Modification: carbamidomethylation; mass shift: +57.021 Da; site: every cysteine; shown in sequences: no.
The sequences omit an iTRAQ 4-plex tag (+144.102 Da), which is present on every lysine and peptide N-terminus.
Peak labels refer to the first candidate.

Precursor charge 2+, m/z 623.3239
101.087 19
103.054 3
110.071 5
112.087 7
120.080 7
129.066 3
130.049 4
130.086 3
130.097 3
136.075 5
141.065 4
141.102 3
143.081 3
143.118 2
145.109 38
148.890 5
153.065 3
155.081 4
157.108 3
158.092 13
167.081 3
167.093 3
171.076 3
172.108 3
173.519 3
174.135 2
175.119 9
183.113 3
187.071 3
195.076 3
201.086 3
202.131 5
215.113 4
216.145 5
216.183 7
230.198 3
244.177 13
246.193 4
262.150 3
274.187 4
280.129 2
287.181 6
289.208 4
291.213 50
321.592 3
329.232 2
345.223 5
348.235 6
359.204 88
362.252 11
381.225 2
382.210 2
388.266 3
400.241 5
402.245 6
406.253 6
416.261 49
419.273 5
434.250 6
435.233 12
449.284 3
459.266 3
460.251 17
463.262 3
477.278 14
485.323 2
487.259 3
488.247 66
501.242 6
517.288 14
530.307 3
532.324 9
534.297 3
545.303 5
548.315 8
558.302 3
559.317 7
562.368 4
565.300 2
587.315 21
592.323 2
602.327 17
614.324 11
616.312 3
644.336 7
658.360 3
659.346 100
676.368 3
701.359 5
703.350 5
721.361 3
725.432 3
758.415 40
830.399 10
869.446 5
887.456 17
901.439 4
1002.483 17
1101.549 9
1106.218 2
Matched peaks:
| m/z | ion |
|---|---|
| 175.119 | y1 +R |
| 345.223 | y3 +LG |
| 416.261 | y4 +A |
| 545.303 | y5 +E |
| 602.327 | y6 +G |
| 659.346 | y7 +G |
| 758.415 | y8 +V |
| 887.456 | y9 +E |
| 1002.483 | y10 +D |
| 244.177 | b1 +V |
| 359.204 | b2 +D |
| 488.247 | b3 +E |
| 587.315 | b4 +V |
| 644.336 | b5 +G |
| 701.359 | b6 +G |
| 830.399 | b7 +E |
| 901.439 | b8 +A |
| 157.108 | y1-H2O |
| 158.092 | y1-NH3 |
| 215.113 | y2-NH3 |
| 869.446 | y9-H2O |
| 216.183 | a1 |
| 460.251 | a3 |
| 559.317 | a4 |
| 614.324 | prec-H2O 2+ |
| 187.071 | GE internal |
| 201.086 | EA internal |
| 112.087 | Imm-R-NH3 |
| 145.109 | tag ion |
Peptide call: VDEVGGEALGR
Reliability: 90%
PTMs: only the fixed ones; Chemical formula: C49[13C]3H88N15[15N]O19; Calculated mass: 1244.6483 Da; Precursor mass error: -12.0 ppm; Intensity explained: 61%; Backbone bonds with an ion: 9 of 10

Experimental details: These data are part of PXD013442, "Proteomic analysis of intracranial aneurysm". The sample comes from Homo sapiens. The proteins underwent trypsin digestion. The instrument was LTQ Orbitrap, and the fragmentation method was HCD.